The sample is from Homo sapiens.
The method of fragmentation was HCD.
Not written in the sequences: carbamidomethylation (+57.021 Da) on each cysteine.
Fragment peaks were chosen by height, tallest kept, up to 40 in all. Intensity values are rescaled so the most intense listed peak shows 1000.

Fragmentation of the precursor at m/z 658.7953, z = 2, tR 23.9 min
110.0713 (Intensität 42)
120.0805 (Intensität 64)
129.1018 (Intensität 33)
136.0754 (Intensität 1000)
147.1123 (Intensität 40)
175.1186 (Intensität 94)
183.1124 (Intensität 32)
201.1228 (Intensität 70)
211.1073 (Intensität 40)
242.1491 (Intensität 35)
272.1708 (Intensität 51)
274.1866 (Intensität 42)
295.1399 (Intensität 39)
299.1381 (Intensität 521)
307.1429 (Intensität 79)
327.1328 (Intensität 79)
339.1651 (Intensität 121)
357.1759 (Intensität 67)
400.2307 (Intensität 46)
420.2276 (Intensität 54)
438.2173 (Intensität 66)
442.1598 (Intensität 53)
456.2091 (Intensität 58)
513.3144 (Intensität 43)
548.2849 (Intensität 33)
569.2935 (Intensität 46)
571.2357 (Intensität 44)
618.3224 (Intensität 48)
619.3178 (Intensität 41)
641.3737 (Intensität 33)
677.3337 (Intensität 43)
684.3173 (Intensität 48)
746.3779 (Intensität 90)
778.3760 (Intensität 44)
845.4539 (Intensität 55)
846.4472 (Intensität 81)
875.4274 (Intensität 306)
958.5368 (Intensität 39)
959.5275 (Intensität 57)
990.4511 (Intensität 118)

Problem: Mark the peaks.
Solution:
mz,ion
129.1018,y1-H2O+
136.0754,imm Y
147.1123,y1+
242.1491,internal QI
299.1381,a2+
307.1429,y2+
327.1328,b2+
339.1651,y5++
420.2276,y3+
438.2173,y7++
442.1598,b3+
456.2091,internal PTEQ
548.2849,y4+
569.2935,internal PTEQI
677.3337,y5+
778.3760,y6+
875.4274,y7+
990.4511,y8+

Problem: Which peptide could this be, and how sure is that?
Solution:
  YYDPTEQICK - 0.99

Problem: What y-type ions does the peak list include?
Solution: y1, y2, y3, y4, y5, y6, y7 and y8.

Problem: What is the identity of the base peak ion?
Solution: The ion observed at m/z 136.0754 is imm Y. It represents the immonium ion of tyrosine.